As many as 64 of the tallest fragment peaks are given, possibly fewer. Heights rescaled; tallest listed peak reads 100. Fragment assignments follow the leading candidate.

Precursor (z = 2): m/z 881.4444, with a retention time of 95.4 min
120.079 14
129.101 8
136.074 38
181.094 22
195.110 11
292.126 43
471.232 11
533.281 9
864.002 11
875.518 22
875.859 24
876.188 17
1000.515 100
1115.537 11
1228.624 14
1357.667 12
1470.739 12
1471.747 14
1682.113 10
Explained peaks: {"533.281": "y5", "1000.515": "y9", "1115.537": "y10 +D", "1228.624": "y11 +L", "1357.667": "y12 +E", "1470.739": "y13 +L", "292.126": "b2 +YQ", "136.074": "immonium Y", "1471.747": "y13+i"}
Rank 1: YQLELDPQLEAMVGR
Match confidence: fairly high, 90%
Modified residues: none
Monoisotopic mass: 1760.8767 Da

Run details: The sample: organism: Nicotiana benthamiana. Cleaved with trypsin. Instrument: Orbitrap Exploris 480 (fragmentation by HCD).